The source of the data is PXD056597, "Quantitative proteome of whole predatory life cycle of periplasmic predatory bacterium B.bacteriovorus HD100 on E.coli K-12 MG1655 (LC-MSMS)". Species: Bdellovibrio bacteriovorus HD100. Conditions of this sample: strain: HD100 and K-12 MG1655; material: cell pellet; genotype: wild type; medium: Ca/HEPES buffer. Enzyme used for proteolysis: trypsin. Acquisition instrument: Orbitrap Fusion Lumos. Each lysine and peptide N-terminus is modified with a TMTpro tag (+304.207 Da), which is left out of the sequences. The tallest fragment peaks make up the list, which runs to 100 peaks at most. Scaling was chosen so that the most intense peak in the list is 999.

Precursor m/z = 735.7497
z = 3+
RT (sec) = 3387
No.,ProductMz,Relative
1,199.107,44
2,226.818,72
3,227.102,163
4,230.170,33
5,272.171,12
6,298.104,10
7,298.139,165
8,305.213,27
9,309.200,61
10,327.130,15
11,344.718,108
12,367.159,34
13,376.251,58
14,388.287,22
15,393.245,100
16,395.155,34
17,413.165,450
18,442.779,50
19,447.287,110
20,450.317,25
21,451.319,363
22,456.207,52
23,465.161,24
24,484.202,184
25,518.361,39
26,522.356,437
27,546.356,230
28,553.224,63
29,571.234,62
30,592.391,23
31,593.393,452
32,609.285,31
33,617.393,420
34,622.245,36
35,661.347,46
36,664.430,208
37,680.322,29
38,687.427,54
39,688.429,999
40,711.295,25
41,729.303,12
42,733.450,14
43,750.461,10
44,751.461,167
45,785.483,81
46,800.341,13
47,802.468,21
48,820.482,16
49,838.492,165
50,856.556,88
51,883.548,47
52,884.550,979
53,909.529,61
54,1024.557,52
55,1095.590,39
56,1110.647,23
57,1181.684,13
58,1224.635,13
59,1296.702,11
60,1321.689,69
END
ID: AAVAAPVPEADASSAAAK
Conf.: 99%
Error: -1.1 ppm; Share of listed intensity explained: 86%; Protein match: Translation initiation factor IF-2 (infB, Q6MMS6); Location: 75-92; Species: Bdellovibrio bacteriovorus; Neutral mass: 2204.227 Da
Assignments:
y1 +K	451.32
y2 +A	522.36
y3 +A	593.39
y4 +A	664.43
y5 +S	751.46
y6 +S	838.49
y7 +A	909.53
y8 +D	1024.56
y9 +A	1095.59
y10 +E	1224.64
y11 +P	1321.69
y11++	661.35
b1 +A	376.25
b2 +A	447.29
b3 +V	546.36
b4 +A	617.39
b5 +A	688.43
b6 +P	785.48
b7 +V	884.55
b9 +PE	1110.65
b10 +A	1181.68
b11 +D	1296.70
y5-H2O	733.45
y6-H2O	820.48
a3	518.36
a7	856.56
internal PE-CO	199.11
internal PE	227.10
internal PEA	298.14
internal PEAD	413.17
internal PEADA	484.20
internal PEADAS	571.23
internal PVPEAD	609.29
whole tag	305.21